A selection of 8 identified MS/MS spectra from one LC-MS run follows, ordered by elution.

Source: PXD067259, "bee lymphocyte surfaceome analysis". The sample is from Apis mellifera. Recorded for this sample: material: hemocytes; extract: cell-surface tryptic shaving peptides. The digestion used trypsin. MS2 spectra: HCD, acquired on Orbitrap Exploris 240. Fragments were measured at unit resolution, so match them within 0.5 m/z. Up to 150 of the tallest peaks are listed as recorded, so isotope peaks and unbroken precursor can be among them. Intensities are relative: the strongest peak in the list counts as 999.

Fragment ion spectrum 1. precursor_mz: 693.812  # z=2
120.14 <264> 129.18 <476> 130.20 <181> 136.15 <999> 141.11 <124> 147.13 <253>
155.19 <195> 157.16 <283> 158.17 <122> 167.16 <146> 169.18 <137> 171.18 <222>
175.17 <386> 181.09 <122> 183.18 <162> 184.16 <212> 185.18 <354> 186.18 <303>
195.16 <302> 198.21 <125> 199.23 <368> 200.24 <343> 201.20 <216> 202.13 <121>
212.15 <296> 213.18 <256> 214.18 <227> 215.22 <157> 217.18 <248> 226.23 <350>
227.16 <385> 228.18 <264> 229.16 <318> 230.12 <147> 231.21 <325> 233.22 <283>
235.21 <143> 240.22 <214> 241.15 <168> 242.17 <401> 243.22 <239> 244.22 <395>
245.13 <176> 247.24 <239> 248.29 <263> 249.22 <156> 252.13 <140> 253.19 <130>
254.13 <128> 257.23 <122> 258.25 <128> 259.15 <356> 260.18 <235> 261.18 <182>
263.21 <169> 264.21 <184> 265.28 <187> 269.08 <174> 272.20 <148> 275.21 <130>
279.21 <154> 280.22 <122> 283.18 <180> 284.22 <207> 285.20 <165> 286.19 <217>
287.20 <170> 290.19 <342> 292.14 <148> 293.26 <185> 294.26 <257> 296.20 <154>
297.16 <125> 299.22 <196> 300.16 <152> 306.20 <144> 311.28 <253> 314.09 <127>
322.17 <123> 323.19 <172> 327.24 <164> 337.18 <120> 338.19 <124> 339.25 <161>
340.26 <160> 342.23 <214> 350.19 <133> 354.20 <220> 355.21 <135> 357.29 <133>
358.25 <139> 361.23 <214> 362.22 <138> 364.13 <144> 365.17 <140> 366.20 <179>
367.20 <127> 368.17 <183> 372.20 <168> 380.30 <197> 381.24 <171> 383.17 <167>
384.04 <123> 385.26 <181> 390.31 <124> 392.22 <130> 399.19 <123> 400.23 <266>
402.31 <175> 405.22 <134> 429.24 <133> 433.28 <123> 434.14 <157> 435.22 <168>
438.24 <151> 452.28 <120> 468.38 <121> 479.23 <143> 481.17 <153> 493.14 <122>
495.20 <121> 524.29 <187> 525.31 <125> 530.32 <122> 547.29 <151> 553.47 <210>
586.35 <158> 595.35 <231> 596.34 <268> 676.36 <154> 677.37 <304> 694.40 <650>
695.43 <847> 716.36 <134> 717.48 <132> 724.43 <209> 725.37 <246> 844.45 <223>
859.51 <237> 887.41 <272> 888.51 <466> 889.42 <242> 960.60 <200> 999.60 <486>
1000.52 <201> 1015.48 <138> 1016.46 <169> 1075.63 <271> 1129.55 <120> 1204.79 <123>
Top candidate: EELQYEAGYER
Estimated confidence: high
Molecular formula: C60H87N15O23; Cleavages seen: 7 of 10; Order not fixed by the main ion series: G8-E10
Ions assigned: y1 = 175.17, y4 = 524.29, y5 = 595.35, y6 = 724.43, y7 = 887.41, y8 = 1015.48, b2 = 259.15, b3 = 372.20, y1-H2O = 157.16, b3-H2O = 354.20, a2 = 231.21, Imm-Y = 136.15

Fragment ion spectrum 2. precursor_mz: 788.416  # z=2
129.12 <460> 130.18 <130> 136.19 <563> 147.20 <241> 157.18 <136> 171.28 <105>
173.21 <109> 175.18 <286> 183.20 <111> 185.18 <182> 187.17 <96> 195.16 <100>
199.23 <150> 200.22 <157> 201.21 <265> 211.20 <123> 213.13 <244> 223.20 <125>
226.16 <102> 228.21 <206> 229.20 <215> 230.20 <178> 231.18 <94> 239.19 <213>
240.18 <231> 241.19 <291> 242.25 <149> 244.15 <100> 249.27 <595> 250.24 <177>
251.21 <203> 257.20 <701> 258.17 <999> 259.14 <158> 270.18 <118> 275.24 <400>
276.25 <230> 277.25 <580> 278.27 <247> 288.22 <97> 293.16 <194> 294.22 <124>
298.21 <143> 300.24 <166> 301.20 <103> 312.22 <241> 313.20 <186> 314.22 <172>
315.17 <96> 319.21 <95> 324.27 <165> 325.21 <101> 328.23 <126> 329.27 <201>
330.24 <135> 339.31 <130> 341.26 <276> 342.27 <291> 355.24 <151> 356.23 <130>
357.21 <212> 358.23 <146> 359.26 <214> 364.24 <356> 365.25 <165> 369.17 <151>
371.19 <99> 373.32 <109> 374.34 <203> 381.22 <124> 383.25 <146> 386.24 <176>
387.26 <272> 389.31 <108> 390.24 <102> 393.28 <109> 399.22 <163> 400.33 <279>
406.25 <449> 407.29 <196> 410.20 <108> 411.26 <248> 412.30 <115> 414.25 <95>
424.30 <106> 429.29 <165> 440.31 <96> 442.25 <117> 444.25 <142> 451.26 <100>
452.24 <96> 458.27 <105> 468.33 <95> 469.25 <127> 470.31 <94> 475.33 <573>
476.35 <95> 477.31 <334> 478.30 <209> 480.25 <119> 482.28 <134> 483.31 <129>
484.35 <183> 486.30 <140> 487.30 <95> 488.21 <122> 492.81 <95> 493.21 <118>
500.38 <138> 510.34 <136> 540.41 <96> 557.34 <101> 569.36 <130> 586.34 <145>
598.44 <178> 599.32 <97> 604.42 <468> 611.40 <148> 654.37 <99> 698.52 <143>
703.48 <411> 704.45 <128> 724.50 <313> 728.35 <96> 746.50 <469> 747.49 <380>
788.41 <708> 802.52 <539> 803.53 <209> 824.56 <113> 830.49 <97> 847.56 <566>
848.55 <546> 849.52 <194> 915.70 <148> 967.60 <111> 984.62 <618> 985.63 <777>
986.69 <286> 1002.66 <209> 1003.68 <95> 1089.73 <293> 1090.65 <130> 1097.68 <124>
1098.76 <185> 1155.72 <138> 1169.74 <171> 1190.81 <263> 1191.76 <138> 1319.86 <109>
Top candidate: GAQETSSIVVETVQK
Estimated confidence: very high
Molecular formula: C66H114N18O26; Cleavages seen: 13 of 14; Order not fixed by the main ion series: G1-A2
Ions assigned: y1 = 147.20, y2 = 275.24, y3 = 374.34, y4 = 475.33, y5 = 604.42, y6 = 703.48, y7 = 802.52, y8 = 915.70, y9 = 1002.66, y10 = 1089.73, y11 = 1190.81, y12 = 1319.86, y13 2+ = 724.50, b2 = 129.12, b3 = 257.20, b4 = 386.24, b5 = 487.30, y2-NH3 = 258.17, y5-H2O = 586.34, b3-H2O = 239.19, b3-NH3 = 240.18, b4-NH3 = 369.17, b5-H2O = 469.25, b6-NH3 = 557.34, a3 = 229.20, y4 13C = 476.35, y6 13C = 704.45, y7 13C = 803.53, y9 13C = 1003.68, y10 13C = 1090.65, y11 13C = 1191.76

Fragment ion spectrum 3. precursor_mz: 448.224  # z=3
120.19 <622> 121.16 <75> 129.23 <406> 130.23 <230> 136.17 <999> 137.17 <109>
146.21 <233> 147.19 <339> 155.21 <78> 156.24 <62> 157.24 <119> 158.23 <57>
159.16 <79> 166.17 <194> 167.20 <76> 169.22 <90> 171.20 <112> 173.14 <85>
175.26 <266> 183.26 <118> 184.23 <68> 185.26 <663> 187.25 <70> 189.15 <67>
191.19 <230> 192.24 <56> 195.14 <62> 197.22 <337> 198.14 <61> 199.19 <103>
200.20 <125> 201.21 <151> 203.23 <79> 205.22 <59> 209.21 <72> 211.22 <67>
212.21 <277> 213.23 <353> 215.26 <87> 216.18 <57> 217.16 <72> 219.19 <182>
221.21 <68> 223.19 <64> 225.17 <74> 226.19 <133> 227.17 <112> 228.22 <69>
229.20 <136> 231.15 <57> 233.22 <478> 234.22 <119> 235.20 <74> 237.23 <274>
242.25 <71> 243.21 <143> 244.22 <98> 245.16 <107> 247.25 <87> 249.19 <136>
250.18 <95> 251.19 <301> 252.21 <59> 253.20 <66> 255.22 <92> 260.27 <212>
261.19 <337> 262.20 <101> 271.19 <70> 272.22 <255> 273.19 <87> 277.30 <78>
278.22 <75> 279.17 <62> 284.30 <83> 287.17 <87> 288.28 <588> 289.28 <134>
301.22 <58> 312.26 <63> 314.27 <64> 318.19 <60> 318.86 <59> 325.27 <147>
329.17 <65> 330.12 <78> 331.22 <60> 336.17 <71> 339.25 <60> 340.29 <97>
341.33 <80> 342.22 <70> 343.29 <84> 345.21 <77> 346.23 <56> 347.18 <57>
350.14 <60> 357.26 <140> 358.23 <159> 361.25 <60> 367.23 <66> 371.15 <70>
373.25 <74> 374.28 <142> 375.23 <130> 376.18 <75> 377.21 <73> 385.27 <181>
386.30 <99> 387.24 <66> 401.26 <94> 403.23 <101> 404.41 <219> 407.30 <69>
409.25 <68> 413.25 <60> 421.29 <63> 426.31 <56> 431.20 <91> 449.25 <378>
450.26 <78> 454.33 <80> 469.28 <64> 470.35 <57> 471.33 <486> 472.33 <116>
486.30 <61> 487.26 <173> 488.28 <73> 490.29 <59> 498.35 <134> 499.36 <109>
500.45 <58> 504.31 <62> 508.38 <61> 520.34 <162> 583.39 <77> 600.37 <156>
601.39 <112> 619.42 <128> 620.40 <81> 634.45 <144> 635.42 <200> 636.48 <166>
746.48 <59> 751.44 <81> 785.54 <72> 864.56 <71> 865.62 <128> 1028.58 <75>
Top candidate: MSPYNDHLLPR
Estimated confidence: very high
Molecular formula: C59H91N17O17S; Cleavages seen: 8 of 10; Order not fixed by the main ion series: M1-S2, P3-Y4
Ions assigned: y1 = 175.26, y2 = 272.22, y3 = 385.27, y4 = 498.35, y5 = 635.42, y6 3+ = 251.19, y7 = 864.56, b2 = 219.19, y2-NH3 = 255.22, b2-H2O = 201.21, a2 = 191.19, a3 or b5-H2O 2+ = 288.28, Imm-Y = 136.17

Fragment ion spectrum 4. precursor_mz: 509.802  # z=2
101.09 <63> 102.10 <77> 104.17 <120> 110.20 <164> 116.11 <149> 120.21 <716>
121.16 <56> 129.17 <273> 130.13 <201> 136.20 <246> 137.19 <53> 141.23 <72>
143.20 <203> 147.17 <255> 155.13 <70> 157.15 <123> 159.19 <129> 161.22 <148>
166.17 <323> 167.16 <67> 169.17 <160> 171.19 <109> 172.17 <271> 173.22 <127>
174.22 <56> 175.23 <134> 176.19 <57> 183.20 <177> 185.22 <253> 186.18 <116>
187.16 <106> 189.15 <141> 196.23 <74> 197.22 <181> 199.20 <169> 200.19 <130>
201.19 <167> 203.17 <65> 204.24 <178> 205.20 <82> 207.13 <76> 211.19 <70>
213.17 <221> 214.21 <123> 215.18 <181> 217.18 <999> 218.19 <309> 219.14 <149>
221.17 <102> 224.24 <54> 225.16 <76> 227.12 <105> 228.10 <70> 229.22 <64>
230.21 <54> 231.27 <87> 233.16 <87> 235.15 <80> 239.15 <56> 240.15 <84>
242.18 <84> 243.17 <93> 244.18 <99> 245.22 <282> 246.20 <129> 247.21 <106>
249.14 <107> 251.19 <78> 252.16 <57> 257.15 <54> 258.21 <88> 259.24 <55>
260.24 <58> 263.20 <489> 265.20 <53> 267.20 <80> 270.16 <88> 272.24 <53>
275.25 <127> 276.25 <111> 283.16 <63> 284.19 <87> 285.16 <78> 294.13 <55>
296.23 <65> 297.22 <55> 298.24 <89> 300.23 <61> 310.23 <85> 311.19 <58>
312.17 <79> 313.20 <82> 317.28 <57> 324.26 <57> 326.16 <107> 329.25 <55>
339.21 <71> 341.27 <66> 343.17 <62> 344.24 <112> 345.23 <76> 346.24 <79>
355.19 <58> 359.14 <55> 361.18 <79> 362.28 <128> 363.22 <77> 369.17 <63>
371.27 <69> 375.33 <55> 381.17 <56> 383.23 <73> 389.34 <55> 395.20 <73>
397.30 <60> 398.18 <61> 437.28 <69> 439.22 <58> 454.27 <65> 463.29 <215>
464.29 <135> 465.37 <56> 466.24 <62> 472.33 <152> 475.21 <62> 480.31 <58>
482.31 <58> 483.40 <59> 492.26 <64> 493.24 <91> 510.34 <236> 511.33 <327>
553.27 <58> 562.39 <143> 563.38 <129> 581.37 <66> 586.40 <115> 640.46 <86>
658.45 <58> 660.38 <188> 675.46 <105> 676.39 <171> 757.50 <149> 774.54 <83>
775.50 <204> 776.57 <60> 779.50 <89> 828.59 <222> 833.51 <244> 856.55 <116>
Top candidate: MIVLVTSAGK
Estimated confidence: very high
Molecular formula: C45H83N11O13S; Cleavages seen: 8 of 9; Order not fixed by the main ion series: M1-I2
Ions assigned: y1 = 147.17, y2 = 204.24, y3 = 275.25, y4 = 362.28, y5 = 463.29, y6 = 562.39, y7 = 675.46, y8 = 774.54, b2 = 245.22, b3 = 344.24, y1-H2O = 129.17, b2-H2O = 227.12, b3-H2O = 326.16, a2 = 217.18

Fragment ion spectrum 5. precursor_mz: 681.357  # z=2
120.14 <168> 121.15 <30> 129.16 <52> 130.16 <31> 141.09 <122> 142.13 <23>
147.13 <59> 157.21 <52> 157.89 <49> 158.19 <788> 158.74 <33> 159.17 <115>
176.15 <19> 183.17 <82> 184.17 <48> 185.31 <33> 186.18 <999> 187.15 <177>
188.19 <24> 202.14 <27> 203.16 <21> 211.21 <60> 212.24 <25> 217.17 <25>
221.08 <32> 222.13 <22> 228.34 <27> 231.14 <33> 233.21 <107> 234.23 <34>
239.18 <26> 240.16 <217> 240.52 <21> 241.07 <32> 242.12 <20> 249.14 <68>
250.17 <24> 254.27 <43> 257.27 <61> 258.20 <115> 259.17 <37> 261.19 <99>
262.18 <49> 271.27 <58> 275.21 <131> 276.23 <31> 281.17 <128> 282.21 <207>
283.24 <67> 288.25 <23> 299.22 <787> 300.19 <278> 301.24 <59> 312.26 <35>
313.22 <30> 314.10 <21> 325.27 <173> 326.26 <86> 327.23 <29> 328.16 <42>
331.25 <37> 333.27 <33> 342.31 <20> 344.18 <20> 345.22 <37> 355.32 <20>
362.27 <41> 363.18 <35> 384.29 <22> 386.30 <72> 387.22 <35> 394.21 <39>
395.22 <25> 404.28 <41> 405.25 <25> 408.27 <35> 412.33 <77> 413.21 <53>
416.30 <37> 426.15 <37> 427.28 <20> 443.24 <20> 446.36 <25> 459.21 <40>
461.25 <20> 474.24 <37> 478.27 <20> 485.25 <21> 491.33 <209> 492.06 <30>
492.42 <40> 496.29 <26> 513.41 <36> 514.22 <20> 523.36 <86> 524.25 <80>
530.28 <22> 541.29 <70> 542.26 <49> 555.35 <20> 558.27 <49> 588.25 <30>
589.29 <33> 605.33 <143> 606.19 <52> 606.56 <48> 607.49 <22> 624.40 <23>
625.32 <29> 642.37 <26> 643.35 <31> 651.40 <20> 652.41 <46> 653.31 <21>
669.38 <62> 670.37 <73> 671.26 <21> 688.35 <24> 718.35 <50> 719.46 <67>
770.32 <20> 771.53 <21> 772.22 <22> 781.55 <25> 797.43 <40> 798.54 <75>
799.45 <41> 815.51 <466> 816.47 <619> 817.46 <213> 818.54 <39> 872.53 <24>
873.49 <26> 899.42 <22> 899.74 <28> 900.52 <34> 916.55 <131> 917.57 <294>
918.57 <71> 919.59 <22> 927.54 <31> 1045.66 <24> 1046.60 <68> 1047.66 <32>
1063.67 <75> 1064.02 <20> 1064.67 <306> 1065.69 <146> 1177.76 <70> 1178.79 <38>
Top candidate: NAIFTPLNSEQK
Estimated confidence: very high
Molecular formula: C60H96N16O20; Cleavages seen: 9 of 11; Order not fixed by the main ion series: N1-A2, P6-L7
Ions assigned: y1 = 147.13, y2 = 275.21, y3 = 404.28, y4 = 491.33, y5 = 605.33, y7 = 815.51, y8 = 916.55, y9 = 1063.67, b2 = 186.18, b3 = 299.22, b4 = 446.36, y1-H2O = 129.16, y2-H2O = 257.27, y2-NH3 = 258.20, y3-H2O = 386.30, y9-NH3 = 1046.60, y9-H2O 2+ = 523.36, b3-H2O = 281.17, b3-NH3 = 282.21, b5-NH3 = 530.28, a2 = 158.19, a3 = 271.27, Imm-F = 120.14, y5 13C = 606.19, y9-NH3 13C = 1047.66

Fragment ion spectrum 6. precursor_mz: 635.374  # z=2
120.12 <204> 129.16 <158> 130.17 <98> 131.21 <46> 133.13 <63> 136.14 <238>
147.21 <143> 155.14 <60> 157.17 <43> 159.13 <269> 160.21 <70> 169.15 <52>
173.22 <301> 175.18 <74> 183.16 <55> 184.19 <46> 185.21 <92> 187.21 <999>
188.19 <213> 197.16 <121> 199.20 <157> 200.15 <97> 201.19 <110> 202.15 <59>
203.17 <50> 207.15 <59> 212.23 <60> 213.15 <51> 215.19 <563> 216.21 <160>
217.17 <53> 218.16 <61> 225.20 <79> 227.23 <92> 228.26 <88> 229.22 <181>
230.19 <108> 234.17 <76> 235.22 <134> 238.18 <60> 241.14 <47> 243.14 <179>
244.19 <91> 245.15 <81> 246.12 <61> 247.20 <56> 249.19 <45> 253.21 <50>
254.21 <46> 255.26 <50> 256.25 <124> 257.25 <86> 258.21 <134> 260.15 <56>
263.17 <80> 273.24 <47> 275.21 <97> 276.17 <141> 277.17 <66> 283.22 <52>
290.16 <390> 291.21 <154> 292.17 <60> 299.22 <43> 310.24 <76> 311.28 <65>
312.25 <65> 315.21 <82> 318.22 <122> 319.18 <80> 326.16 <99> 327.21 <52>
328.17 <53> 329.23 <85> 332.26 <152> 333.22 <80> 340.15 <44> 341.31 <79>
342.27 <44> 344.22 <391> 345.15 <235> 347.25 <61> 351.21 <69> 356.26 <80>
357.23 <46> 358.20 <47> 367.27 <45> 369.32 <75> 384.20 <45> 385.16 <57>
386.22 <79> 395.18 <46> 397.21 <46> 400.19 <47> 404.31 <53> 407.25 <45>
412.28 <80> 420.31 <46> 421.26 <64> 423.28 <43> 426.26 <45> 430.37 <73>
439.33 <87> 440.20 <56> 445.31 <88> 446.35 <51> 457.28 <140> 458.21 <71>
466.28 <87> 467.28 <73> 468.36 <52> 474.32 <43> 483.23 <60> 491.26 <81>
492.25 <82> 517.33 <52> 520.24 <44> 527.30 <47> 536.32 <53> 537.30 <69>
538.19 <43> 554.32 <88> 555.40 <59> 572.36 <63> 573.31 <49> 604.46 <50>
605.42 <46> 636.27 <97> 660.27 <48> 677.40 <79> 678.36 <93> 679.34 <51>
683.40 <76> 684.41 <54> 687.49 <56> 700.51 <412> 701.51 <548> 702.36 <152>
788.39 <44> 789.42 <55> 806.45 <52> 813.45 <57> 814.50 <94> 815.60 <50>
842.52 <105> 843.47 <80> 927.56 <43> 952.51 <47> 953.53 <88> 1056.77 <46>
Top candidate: TLELLPGTLNAK
Estimated confidence: very high
Molecular formula: C57H100N14O18; Cleavages seen: 8 of 11; Order not fixed by the main ion series: T1-L2, P6-T8
Ions assigned: y1 = 147.21, y2 = 218.16, y3 = 332.26, y4 = 445.31, y7 = 700.51, y8 = 813.45, b2 = 215.19, b3 = 344.22, b4 = 457.28, y1-H2O = 129.16, y2-NH3 = 201.19, y3-NH3 = 315.21, y7-NH3 = 683.40, b2-H2O = 197.16, b3-H2O = 326.16, b4-H2O = 439.33, a2 = 187.21

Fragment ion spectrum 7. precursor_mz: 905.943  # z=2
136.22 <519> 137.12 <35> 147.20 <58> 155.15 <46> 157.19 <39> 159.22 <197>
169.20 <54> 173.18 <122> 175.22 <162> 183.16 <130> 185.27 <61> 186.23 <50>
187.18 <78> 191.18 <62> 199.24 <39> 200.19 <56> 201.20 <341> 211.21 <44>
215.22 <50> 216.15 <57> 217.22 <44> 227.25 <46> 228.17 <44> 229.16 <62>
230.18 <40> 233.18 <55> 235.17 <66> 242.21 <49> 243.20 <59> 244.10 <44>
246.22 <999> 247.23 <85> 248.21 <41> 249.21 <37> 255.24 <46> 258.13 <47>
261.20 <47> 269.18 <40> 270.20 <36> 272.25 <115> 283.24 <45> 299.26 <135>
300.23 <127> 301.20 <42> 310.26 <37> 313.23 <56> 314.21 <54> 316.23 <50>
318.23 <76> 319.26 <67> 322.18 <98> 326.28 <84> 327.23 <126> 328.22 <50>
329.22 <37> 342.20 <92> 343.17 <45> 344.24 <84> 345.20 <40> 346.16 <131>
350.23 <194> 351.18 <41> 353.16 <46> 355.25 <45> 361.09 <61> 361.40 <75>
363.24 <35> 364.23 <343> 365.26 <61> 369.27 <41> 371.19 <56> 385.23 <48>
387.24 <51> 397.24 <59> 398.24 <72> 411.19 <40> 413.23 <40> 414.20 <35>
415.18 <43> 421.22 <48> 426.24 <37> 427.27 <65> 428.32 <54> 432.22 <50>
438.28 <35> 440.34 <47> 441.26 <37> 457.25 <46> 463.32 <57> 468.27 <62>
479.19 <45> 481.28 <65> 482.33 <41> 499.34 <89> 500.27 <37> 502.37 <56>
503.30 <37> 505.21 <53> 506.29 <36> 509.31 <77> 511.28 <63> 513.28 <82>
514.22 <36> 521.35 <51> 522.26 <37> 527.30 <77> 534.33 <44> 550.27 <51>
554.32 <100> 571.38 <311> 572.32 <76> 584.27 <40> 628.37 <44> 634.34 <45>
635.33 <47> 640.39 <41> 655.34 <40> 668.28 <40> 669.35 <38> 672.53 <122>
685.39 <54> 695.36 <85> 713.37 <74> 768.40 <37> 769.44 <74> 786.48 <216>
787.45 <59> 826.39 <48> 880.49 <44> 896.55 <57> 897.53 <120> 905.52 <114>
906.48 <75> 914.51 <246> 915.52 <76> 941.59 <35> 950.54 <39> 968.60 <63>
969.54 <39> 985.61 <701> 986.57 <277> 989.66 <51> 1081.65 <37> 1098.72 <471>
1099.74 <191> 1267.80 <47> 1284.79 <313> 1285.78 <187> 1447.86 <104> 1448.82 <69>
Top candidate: EAYYWLAQNTPIDAR
Estimated confidence: very high
Molecular formula: C83H119N21O25; Cleavages seen: 12 of 14; Order not fixed by the main ion series: E1-A2, P11-I12
Ions assigned: y1 = 175.22, y2 = 246.22, y3 = 361.40, y5 = 571.38, y6 = 672.53, y7 = 786.48, y8 = 914.51, y9 = 985.61, y10 = 1098.72, y11 = 1284.79, y12 = 1447.86, b2 = 201.20, b3 = 364.23, b4 = 527.30, b5 = 713.37, b6 = 826.39, y1-H2O = 157.19, y3-NH3 = 344.24, y5-NH3 = 554.32, y7-NH3 = 769.44, y8-H2O = 896.55, y9-NH3 = 968.60, y10-NH3 = 1081.65, b2-H2O = 183.16, b3-H2O = 346.16, b4-H2O = 509.31, b5-H2O = 695.36, a2 = 173.18, a4 = 499.34, a5 = 685.39, Imm-Y = 136.22, Imm-W = 159.22, b3 13C = 365.26, y5 13C = 572.32, y7 13C = 787.45, y8 13C = 915.52, y9-NH3 13C = 969.54, y9 13C = 986.57, y10 13C = 1099.74, y11 13C = 1285.78, y12 13C = 1448.82

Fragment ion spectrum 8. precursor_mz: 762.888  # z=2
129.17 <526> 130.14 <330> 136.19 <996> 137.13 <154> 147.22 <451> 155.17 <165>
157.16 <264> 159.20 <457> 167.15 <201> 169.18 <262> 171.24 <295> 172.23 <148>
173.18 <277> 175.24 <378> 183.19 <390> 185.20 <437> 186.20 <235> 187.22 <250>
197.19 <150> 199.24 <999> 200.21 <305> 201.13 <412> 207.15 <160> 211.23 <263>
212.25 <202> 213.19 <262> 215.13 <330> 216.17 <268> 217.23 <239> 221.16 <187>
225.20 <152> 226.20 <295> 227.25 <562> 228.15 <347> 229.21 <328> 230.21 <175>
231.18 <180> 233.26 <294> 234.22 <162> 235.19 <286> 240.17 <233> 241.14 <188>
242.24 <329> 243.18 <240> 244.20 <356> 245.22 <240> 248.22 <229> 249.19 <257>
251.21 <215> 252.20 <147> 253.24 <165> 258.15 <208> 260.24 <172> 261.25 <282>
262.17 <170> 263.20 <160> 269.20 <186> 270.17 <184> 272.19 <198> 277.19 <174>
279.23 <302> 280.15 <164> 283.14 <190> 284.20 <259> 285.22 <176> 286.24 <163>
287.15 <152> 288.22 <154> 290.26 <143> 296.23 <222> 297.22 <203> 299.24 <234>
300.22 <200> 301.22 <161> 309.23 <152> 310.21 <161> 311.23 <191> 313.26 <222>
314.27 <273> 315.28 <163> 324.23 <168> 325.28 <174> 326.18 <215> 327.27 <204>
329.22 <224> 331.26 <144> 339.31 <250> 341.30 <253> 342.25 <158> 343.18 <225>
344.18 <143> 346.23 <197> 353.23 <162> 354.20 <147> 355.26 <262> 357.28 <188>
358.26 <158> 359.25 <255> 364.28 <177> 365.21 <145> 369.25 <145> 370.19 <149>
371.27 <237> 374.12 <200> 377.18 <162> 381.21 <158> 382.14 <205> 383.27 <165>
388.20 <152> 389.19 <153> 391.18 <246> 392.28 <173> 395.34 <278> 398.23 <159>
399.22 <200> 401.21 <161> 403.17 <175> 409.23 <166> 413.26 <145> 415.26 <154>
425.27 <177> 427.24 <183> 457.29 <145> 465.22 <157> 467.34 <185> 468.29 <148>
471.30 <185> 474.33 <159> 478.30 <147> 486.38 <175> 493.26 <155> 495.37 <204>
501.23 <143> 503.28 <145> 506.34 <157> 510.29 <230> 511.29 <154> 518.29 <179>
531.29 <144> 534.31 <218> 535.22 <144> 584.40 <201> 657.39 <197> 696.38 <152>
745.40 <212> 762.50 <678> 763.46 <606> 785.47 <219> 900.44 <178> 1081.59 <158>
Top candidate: LLGNNLDQFDFTK
Estimated confidence: high
Molecular formula: C69H105N17O22; Cleavages seen: 10 of 12; Order not fixed by the main ion series: N5-L6
Ions assigned: y1 = 147.22, y2 = 248.22, y3 = 395.34, y4 = 510.29, y5 = 657.39, y6 = 785.47, y7 = 900.44, b2 = 227.25, b3 = 284.20, b4 = 398.23, y1-H2O = 129.17, b4-NH3 = 381.21, a2 = 199.24